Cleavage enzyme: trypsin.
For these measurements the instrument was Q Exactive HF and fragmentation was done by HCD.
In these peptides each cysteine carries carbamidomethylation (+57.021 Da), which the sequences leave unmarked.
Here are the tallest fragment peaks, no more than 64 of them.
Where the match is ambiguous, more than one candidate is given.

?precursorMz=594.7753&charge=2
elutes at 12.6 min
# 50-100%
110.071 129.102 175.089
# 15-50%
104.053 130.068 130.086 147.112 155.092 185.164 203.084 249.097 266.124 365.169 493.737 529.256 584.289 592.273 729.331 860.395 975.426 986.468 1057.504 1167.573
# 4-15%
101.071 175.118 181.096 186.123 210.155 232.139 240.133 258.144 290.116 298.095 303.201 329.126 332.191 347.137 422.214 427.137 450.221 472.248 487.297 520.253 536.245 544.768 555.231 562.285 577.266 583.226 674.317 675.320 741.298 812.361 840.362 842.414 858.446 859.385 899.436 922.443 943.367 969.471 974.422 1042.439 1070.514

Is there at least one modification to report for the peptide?
No modifications to list.

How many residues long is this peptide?
The peptide is 11 residues long.

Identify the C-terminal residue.
That is lysine (K).

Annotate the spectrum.
y1 147.112, y3 303.201, y5 592.273, y6 729.331, y6^2 365.169, y7 842.414, y8 899.436, y8^2 450.221, y9 986.468, y9^2 493.737, y10 1057.504, y10^2 529.256, b2 203.084, b3 290.116, b4 347.137, b9 943.367, b10 1042.439, y1-H2O 129.102, y1-NH3 130.086, y10-H2O^2 520.253, b4-H2O 329.126, a2 175.089, int(SGI-H2O) 240.133, int(SGI) 258.144, int(HC) 298.095, int(HCE) 427.137, immonium M 104.053, immonium H 110.071

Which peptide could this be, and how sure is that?
MASGIHCEGVK (confidence 0.99)

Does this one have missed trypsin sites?
No missed cleavages.

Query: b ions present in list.
b2, b3, b4, b9 and b10.